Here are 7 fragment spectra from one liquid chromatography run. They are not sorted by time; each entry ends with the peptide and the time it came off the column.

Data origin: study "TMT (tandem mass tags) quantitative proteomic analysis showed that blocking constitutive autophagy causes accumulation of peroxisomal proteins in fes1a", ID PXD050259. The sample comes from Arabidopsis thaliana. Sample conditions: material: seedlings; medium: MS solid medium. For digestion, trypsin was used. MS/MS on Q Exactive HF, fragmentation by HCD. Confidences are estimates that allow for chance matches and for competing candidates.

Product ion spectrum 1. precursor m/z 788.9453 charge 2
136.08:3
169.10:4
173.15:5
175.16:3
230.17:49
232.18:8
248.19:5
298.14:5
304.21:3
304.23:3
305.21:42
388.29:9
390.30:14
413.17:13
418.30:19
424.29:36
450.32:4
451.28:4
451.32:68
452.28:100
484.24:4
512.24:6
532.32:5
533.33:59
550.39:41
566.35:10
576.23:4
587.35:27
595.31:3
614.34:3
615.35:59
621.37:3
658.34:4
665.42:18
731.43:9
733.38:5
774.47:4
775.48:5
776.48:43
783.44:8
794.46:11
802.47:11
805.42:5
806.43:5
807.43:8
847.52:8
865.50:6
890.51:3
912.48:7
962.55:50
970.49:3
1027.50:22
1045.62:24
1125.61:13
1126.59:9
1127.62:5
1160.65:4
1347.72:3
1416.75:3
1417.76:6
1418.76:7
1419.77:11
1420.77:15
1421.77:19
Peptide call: [TMTpro]-FYPAEDVK[TMTpro] (99%)
Peak labels:
136.08:3 (immonium Y)
169.10:4 (internal PA)
173.15:5 (?)
175.16:3 (?)
230.17:49 (?)
232.18:8 (?)
248.19:5 (?)
298.14:5 (internal PAE)
304.21:3 (?)
304.23:3 (?)
305.21:42 (tag ion)
388.29:9 (?)
390.30:14 (?)
413.17:13 (internal PAED)
418.30:19 (?)
424.29:36 (a(1))
450.32:4 (?)
451.28:4 (?)
451.32:68 (y(1))
452.28:100 (b(1))
484.24:4 (?)
512.24:6 (internal PAEDV)
532.32:5 (?)
533.33:59 (?)
550.39:41 (y(2))
566.35:10 (?)
576.23:4 (?)
587.35:27 (a(2))
595.31:3 (?)
614.34:3 (?)
615.35:59 (b(2))
621.37:3 (?)
658.34:4 (?)
665.42:18 (y(3))
731.43:9 (?)
733.38:5 (?)
774.47:4 (?)
775.48:5 (?)
776.48:43 (?)
783.44:8 (b(4))
794.46:11 (y(4))
802.47:11 (?)
805.42:5 (?)
806.43:5 (?)
807.43:8 (?)
847.52:8 (?)
865.50:6 (y(5))
890.51:3 (?)
912.48:7 (b(5))
962.55:50 (y(6))
970.49:3 (?)
1027.50:22 (b(6))
1045.62:24 (?)
1125.61:13 (y(7))
1126.59:9 (?)
1127.62:5 (?)
1160.65:4 (?)
1347.72:3 (?)
1416.75:3 (?)
1417.76:6 (?)
1418.76:7 (?)
1419.77:11 (?)
1420.77:15 (?)
1421.77:19 (?)
Looks chimeric with: [TMTpro]-IDPTAPLDK[TMTpro] (2+), giving b(2) at 533.33 | y(2) at 566.35 | b(4) at 731.43 | y(4) at 776.48 | b(5) at 802.47 | y(5) at 847.52 | y(7) at 1045.62 | y(8) at 1160.65
RT: 59.2 min

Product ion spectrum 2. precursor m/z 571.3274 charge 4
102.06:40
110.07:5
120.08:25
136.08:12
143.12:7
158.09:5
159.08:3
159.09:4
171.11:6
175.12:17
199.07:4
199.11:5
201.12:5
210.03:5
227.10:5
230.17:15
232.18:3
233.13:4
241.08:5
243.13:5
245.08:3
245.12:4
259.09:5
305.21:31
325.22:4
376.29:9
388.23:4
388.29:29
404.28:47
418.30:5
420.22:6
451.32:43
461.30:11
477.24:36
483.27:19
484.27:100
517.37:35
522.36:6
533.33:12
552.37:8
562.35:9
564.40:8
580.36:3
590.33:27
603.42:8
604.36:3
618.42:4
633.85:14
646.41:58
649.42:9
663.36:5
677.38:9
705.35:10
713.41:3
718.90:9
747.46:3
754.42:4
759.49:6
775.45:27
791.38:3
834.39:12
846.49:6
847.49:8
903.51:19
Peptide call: [TMTpro]-VLEEAGLK[TMTpro]EDIGSASR (99%)
Peak labels:
102.06:40 (immonium E)
110.07:5 (?)
120.08:25 (?)
136.08:12 (?)
143.12:7 (internal GL-CO)
158.09:5 (y(1)-NH3)
159.08:3 (internal SA)
159.09:4 (?)
171.11:6 (internal GL)
175.12:17 (y(1))
199.07:4 (?)
199.11:5 (?)
201.12:5 (?)
210.03:5 (?)
227.10:5 (?)
230.17:15 (?)
232.18:3 (?)
233.13:4 (?)
241.08:5 (internal EE-H2O)
243.13:5 (internal LE)
245.08:3 (internal ED)
245.12:4 (y(2)-NH3)
259.09:5 (internal EE)
305.21:31 (tag ion)
325.22:4 (?)
376.29:9 (a(1))
388.23:4 (?)
388.29:29 (?)
404.28:47 (b(1))
418.30:5 (?)
420.22:6 (y(4))
451.32:43 (?)
461.30:11 (?)
477.24:36 (y(5))
483.27:19 (?)
484.27:100 (?)
517.37:35 (b(2))
522.36:6 (?)
533.33:12 (?)
552.37:8 (?)
562.35:9 (internal K[TMTpro]E)
564.40:8 (?)
580.36:3 (?)
590.33:27 (y(6))
603.42:8 (internal GLK[TMTpro])
604.36:3 (?)
618.42:4 (a(3))
633.85:14 (y(9)++)
646.41:58 (b(3))
649.42:9 (?)
663.36:5 (?)
677.38:9 (internal K[TMTpro]ED)
705.35:10 (y(7))
713.41:3 (?)
718.90:9 (y(11)++)
747.46:3 (a(4))
754.42:4 (y(12)++)
759.49:6 (?)
775.45:27 (b(4))
791.38:3 (?)
834.39:12 (y(8))
846.49:6 (b(5))
847.49:8 (?)
903.51:19 (b(6))
RT: 65.4 min

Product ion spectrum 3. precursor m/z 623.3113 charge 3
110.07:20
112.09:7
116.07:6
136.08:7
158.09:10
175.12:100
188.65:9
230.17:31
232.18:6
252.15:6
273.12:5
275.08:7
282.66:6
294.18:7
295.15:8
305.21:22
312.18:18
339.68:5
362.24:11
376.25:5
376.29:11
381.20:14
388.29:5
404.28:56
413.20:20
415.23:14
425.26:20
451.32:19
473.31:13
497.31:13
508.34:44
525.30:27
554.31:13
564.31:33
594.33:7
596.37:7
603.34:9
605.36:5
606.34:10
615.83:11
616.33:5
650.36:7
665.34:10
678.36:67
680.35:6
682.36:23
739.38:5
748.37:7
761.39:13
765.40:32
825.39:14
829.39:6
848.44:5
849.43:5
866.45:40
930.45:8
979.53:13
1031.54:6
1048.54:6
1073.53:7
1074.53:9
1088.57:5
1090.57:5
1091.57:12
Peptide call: [TMTpro]-VC[Carbamidomethyl]NM[Oxidation]LTM[Oxidation]QELHR (99%)
Peak labels:
110.07:20 (immonium H)
112.09:7 (immonium R-NH3)
116.07:6 (?)
136.08:7 (?)
158.09:10 (y(1)-NH3)
175.12:100 (y(1))
188.65:9 (?)
230.17:31 (?)
232.18:6 (?)
252.15:6 (?)
273.12:5 (?)
275.08:7 (internal C[Carbamidomethyl]N)
282.66:6 (?)
294.18:7 (?)
295.15:8 (y(2)-NH3)
305.21:22 (tag ion)
312.18:18 (y(2))
339.68:5 (?)
362.24:11 (?)
376.25:5 (?)
376.29:11 (a(1))
381.20:14 (?)
388.29:5 (?)
404.28:56 (b(1))
413.20:20 (?)
415.23:14 (?)
425.26:20 (y(3))
451.32:19 (?)
473.31:13 (?)
497.31:13 (?)
508.34:44 (?)
525.30:27 (?)
554.31:13 (y(4))
564.31:33 (b(2))
594.33:7 (?)
596.37:7 (?)
603.34:9 (?)
605.36:5 (?)
606.34:10 (?)
615.83:11 (?)
616.33:5 (?)
650.36:7 (a(3))
665.34:10 (y(5)-NH3)
678.36:67 (b(3))
680.35:6 (?)
682.36:23 (y(5))
739.38:5 (?)
748.37:7 (?)
761.39:13 (b(4)-CH4SO)
765.40:32 (y(6)-CH4SO)
825.39:14 (b(4))
829.39:6 (y(6))
848.44:5 (?)
849.43:5 (?)
866.45:40 (y(7)-CH4SO)
930.45:8 (y(7))
979.53:13 (y(8)-CH4SO)
1031.54:6 (?)
1048.54:6 (?)
1073.53:7 (?)
1074.53:9 (?)
1088.57:5 (?)
1090.57:5 (?)
1091.57:12 (?)
RT: 37.8 min

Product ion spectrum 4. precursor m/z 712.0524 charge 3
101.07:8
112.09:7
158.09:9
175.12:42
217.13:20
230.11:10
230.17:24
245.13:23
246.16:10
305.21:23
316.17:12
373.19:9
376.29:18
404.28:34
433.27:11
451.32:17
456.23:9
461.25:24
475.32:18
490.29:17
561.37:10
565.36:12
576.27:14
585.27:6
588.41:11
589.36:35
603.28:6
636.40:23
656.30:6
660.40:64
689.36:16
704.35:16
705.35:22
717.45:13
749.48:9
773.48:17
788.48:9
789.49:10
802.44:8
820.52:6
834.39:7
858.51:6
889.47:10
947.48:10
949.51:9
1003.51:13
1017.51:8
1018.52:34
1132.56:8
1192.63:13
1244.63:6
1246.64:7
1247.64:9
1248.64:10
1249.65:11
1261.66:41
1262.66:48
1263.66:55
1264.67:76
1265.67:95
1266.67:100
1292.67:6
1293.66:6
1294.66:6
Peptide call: [TMTpro]-QGVAITQENSLLDNTAR (99%)
Peak labels:
101.07:8 (immonium Q)
112.09:7 (immonium R-NH3)
158.09:9 (y(1)-NH3)
175.12:42 (y(1))
217.13:20 (?)
230.11:10 (?)
230.17:24 (?)
245.13:23 (?)
246.16:10 (y(2))
305.21:23 (tag ion)
316.17:12 (?)
373.19:9 (?)
376.29:18 (?)
404.28:34 (?)
433.27:11 (b(1))
451.32:17 (?)
456.23:9 (?)
461.25:24 (y(4))
475.32:18 (?)
490.29:17 (b(2))
561.37:10 (a(3))
565.36:12 (?)
576.27:14 (y(5))
585.27:6 (?)
588.41:11 (?)
589.36:35 (b(3))
603.28:6 (?)
636.40:23 (?)
656.30:6 (?)
660.40:64 (b(4))
689.36:16 (y(6))
704.35:16 (?)
705.35:22 (?)
717.45:13 (?)
749.48:9 (?)
773.48:17 (b(5))
788.48:9 (?)
789.49:10 (?)
802.44:8 (y(7))
820.52:6 (?)
834.39:7 (?)
858.51:6 (?)
889.47:10 (y(8))
947.48:10 (?)
949.51:9 (?)
1003.51:13 (y(9))
1017.51:8 (?)
1018.52:34 (?)
1132.56:8 (y(10))
1192.63:13 (?)
1244.63:6 (?)
1246.64:7 (?)
1247.64:9 (?)
1248.64:10 (?)
1249.65:11 (?)
1261.66:41 (?)
1262.66:48 (?)
1263.66:55 (?)
1264.67:76 (?)
1265.67:95 (?)
1266.67:100 (?)
1292.67:6 (?)
1293.66:6 (?)
1294.66:6 (?)
Looks chimeric with: [TMTpro]-VALEAC[Carbamidomethyl]VQAR (2+), giving b(2) at 475.32 | b(3) at 588.41 | y(6) at 704.35 | b(4) at 717.45 | b(5) at 788.48 | y(9) at 1017.51
RT: 57.7 min

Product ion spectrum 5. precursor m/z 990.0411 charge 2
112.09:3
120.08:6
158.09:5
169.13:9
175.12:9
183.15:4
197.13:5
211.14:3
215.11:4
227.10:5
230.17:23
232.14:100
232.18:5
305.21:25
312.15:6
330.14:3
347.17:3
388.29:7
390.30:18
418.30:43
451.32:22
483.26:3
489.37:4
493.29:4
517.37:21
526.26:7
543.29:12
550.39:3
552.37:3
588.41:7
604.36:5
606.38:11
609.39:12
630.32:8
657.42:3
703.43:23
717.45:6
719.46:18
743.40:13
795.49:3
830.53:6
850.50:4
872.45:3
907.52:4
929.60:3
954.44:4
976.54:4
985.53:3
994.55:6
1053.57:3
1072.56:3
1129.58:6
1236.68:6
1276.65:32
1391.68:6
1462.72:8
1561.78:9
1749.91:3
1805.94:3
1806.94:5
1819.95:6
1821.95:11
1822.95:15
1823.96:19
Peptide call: [TMTpro]-LVADFGSLELSPVDGR (99%)
Peak labels:
112.09:3 (immonium R-NH3)
120.08:6 (immonium F)
158.09:5 (y(1)-NH3)
169.13:9 (internal PV-CO)
175.12:9 (y(1))
183.15:4 (?)
197.13:5 (internal PV)
211.14:3 (?)
215.11:4 (y(2)-NH3)
227.10:5 (?)
230.17:23 (?)
232.14:100 (y(2))
232.18:5 (?)
305.21:25 (tag ion)
312.15:6 (internal PVD)
330.14:3 (y(3)-NH3)
347.17:3 (y(3))
388.29:7 (?)
390.30:18 (a(1))
418.30:43 (b(1))
451.32:22 (?)
483.26:3 (?)
489.37:4 (a(2))
493.29:4 (?)
517.37:21 (b(2))
526.26:7 (y(5)-NH3)
543.29:12 (y(5))
550.39:3 (?)
552.37:3 (?)
588.41:7 (b(3))
604.36:5 (?)
606.38:11 (?)
609.39:12 (?)
630.32:8 (y(6))
657.42:3 (?)
703.43:23 (b(4))
717.45:6 (?)
719.46:18 (?)
743.40:13 (y(7))
795.49:3 (?)
830.53:6 (?)
850.50:4 (b(5))
872.45:3 (y(8))
907.52:4 (b(6))
929.60:3 (?)
954.44:4 (?)
976.54:4 (b(7)-H2O)
985.53:3 (y(9))
994.55:6 (b(7))
1053.57:3 (?)
1072.56:3 (y(10))
1129.58:6 (y(11))
1236.68:6 (b(9))
1276.65:32 (y(12))
1391.68:6 (y(13))
1462.72:8 (y(14))
1561.78:9 (y(15))
1749.91:3 (?)
1805.94:3 (?)
1806.94:5 (?)
1819.95:6 (?)
1821.95:11 (?)
1822.95:15 (?)
1823.96:19 (?)
RT: 77.8 min

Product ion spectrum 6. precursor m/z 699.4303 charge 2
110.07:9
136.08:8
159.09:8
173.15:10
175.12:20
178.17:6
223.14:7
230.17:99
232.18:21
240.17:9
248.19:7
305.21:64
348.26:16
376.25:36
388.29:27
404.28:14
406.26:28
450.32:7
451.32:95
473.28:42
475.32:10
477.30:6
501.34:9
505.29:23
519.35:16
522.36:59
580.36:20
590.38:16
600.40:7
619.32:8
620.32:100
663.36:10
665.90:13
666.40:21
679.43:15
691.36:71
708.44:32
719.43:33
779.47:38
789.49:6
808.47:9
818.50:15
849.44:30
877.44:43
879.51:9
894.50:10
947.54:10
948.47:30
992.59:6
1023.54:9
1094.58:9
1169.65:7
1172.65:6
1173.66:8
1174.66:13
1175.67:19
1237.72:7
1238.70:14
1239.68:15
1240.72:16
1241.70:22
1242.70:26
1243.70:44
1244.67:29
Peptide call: [TMTpro]-TLAEVEK[TMTpro] (99%)
Peak labels:
110.07:9 (?)
136.08:8 (?)
159.09:8 (?)
173.15:10 (?)
175.12:20 (?)
178.17:6 (?)
223.14:7 (?)
230.17:99 (?)
232.18:21 (?)
240.17:9 (?)
248.19:7 (?)
305.21:64 (tag ion)
348.26:16 (?)
376.25:36 (?)
388.29:27 (?)
404.28:14 (?)
406.26:28 (b(1))
450.32:7 (?)
451.32:95 (y(1))
473.28:42 (?)
475.32:10 (?)
477.30:6 (?)
501.34:9 (b(2)-H2O)
505.29:23 (?)
519.35:16 (b(2))
522.36:59 (?)
580.36:20 (y(2))
590.38:16 (b(3))
600.40:7 (?)
619.32:8 (?)
620.32:100 (?)
663.36:10 (?)
665.90:13 (?)
666.40:21 (?)
679.43:15 (y(3))
691.36:71 (?)
708.44:32 (?)
719.43:33 (b(4))
779.47:38 (?)
789.49:6 (?)
808.47:9 (y(4))
818.50:15 (b(5))
849.44:30 (?)
877.44:43 (?)
879.51:9 (y(5))
894.50:10 (?)
947.54:10 (b(6))
948.47:30 (?)
992.59:6 (y(6))
1023.54:9 (?)
1094.58:9 (?)
1169.65:7 (?)
1172.65:6 (?)
1173.66:8 (?)
1174.66:13 (?)
1175.67:19 (?)
1237.72:7 (?)
1238.70:14 (?)
1239.68:15 (?)
1240.72:16 (?)
1241.70:22 (?)
1242.70:26 (?)
1243.70:44 (?)
1244.67:29 (?)
RT: 47.9 min

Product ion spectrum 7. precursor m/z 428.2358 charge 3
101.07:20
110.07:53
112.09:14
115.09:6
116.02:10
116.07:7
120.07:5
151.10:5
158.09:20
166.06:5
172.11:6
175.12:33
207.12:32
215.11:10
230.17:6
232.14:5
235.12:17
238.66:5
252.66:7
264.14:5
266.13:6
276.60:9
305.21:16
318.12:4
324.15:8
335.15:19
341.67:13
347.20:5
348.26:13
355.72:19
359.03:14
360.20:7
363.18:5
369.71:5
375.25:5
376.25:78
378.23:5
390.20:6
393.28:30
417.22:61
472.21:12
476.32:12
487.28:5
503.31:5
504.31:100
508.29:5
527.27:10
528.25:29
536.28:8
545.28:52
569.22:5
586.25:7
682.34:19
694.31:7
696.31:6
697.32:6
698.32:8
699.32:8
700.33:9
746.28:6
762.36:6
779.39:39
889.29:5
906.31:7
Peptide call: [TMTpro]-AQPHQGGAGR (99%)
Peak labels:
101.07:20 (immonium Q)
110.07:53 (immonium H)
112.09:14 (immonium R-NH3)
115.09:6 (?)
116.02:10 (?)
116.07:7 (?)
120.07:5 (?)
151.10:5 (?)
158.09:20 (y(1)-NH3)
166.06:5 (?)
172.11:6 (?)
175.12:33 (y(1))
207.12:32 (internal PH-CO)
215.11:10 (y(2)-NH3)
230.17:6 (?)
232.14:5 (y(2))
235.12:17 (internal PH)
238.66:5 (?)
252.66:7 (?)
264.14:5 (?)
266.13:6 (internal HQ)
276.60:9 (?)
305.21:16 (tag ion)
318.12:4 (?)
324.15:8 (?)
335.15:19 (?)
341.67:13 (y(7)++)
347.20:5 (?)
348.26:13 (a(1))
355.72:19 (?)
359.03:14 (?)
360.20:7 (y(4))
363.18:5 (internal QPH)
369.71:5 (b(4)++)
375.25:5 (?)
376.25:78 (b(1))
378.23:5 (?)
390.20:6 (y(8)++)
393.28:30 (?)
417.22:61 (y(5))
472.21:12 (?)
476.32:12 (a(2))
487.28:5 (b(2)-NH3)
503.31:5 (?)
504.31:100 (b(2))
508.29:5 (?)
527.27:10 (?)
528.25:29 (y(6)-NH3)
536.28:8 (?)
545.28:52 (y(6))
569.22:5 (?)
586.25:7 (?)
682.34:19 (y(7))
694.31:7 (?)
696.31:6 (?)
697.32:6 (?)
698.32:8 (?)
699.32:8 (?)
700.33:9 (?)
746.28:6 (?)
762.36:6 (y(8)-NH3)
779.39:39 (y(8))
889.29:5 (?)
906.31:7 (?)
RT: 9.5 min